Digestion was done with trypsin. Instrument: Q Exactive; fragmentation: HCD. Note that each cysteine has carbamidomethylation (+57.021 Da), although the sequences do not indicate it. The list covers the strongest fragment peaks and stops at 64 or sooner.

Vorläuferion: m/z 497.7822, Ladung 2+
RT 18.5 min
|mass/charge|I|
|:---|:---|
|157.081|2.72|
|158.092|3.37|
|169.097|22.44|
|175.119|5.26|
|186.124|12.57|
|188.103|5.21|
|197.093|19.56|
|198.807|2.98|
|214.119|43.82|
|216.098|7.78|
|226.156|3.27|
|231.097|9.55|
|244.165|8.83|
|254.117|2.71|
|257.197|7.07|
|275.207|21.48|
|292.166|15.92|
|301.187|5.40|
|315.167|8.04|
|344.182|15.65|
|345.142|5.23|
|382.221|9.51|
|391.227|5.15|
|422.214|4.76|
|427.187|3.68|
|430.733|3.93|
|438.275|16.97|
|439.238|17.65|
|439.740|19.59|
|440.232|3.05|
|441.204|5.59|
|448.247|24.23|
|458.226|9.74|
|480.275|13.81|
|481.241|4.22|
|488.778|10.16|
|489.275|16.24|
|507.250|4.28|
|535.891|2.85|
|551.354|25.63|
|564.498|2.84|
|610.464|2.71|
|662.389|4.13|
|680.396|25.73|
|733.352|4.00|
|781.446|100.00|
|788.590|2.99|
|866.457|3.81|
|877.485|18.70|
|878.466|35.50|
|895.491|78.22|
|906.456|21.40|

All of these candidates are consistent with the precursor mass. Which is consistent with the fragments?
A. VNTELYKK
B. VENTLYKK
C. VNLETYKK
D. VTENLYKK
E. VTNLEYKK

Select A (VNTELYKK).

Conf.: very strong, 99%
Ion assignments:
275.207 → y2
438.275 → y3
551.354 → y4
680.396 → y5
781.446 → y6
391.227 → y6^2
895.491 → y7
448.247 → y7^2
214.119 → b2
315.167 → b3
257.197 → y2-H2O
662.389 → y5-H2O
382.221 → y6-H2O^2
877.485 → y7-H2O
878.466 → y7-NH3
439.238 → y7-H2O^2
439.740 → y7-NH3^2
197.093 → b2-NH3
427.187 → b4-NH3
186.124 → a2
488.778 → precursor-H2O^2
489.275 → precursor-NH3^2
188.103 → internal-NT-CO
216.098 → internal-NT
231.097 → internal-TE
292.166 → internal-YK
344.182 → internal-TEL
345.142 → internal-NTE
458.226 → internal-NTEL